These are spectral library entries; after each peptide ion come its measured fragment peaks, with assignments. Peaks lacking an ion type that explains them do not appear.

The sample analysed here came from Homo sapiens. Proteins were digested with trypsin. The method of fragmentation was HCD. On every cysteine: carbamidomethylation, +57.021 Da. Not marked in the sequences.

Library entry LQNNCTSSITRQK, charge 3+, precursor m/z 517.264
654.820	1000 [y11²⁺]
710.336	716 [y12-NH3²⁺]
819.470	483 [y7]
147.113	483 [y1]
129.103	471 [y1-H2O]
242.150	457 [b2]
732.437	418 [y6]
532.324	415 [y4]
101.071	392 [immonium Q]
130.086	316 [y1-NH3]
920.519	296 [y8]
225.123	287 [b2-NH3]
646.308	282 [y11-NH3²⁺]
718.850	280 [y12²⁺]
597.798	259 [y10²⁺]
540.779	205 [y9²⁺]
645.407	192 [y5]
229.094	179 [NN internal]
201.124	131 [SI internal]
173.129	130 [SI-CO internal]
410.238	130 [y7²⁺]
1080.544	130 [y9]
709.847	126 [y12-H2O²⁺]
Est. probability: 99%